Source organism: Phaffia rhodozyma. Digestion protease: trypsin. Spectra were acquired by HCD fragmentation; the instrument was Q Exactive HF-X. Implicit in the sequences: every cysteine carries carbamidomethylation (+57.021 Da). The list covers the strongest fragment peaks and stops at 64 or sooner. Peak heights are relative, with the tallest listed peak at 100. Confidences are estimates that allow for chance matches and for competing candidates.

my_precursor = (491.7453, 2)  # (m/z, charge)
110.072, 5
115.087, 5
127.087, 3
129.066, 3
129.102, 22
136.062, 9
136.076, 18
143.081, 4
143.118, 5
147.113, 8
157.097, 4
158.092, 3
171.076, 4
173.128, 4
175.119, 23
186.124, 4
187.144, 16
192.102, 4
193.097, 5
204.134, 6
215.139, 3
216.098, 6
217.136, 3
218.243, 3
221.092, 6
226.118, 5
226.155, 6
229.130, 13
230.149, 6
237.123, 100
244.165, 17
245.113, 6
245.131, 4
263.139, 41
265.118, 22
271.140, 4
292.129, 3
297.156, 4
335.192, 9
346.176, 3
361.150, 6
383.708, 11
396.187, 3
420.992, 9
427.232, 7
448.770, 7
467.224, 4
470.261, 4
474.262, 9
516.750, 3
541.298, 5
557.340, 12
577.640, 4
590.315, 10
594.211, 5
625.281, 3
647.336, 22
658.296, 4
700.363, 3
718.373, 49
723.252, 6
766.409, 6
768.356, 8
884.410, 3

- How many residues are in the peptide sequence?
  10 residues long.

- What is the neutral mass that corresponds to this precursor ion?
  The calculation (m/z − 1.00728) × 2 returns 981.476 Da.

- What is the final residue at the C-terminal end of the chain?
  Lysine, symbol K.

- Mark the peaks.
  - y1 +K, 147.113
- y3 +TS, 335.192
- y6 +PSA, 590.315
- y7 +G, 647.336
- y8 +A, 718.373
- b2 +TY, 265.118
- y1-18, 129.102
- y8-18, 700.363
- a2, 237.123
- internal AGP, 226.118
- internal YAG, 292.129
- Y immonium, 136.076

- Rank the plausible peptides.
  TYAGPSATSK (confidence 99%)

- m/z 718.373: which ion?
  mz=718.373; ion=y8; description=the last 8 residues (AGPSATSK), charge 1+